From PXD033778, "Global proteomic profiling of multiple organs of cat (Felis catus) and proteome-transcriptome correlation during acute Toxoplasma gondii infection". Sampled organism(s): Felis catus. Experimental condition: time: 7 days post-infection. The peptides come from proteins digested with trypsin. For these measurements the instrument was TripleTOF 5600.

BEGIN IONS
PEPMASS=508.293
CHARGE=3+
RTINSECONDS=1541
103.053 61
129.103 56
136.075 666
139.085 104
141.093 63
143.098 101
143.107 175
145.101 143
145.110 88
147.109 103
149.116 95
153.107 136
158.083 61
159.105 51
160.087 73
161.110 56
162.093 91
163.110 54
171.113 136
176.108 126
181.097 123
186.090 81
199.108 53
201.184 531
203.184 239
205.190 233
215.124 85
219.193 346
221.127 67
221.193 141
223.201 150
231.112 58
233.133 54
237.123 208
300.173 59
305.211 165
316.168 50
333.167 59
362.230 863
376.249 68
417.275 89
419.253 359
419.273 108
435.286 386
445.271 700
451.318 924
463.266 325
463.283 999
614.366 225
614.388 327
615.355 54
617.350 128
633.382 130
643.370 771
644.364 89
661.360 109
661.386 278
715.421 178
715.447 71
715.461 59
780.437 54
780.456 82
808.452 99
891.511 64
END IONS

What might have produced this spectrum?
(itraq8)-GTPTFTYK(itraq8)
Match confidence: 0.99

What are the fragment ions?
136.075 -> imm. Y; 171.113 -> int. TP-CO; 181.097 -> int. TP-H2O; 199.108 -> int. TP; 305.211 -> cleaved tag; 362.230 -> b_1; 435.286 -> a_2; 445.271 -> b_2-H2O; 451.318 -> y_1; 463.283 -> b_2; 614.388 -> y_2; 643.370 -> b_4-H2O; 661.386 -> b_4; 715.421 -> y_3; 780.456 -> a_5; 808.452 -> b_5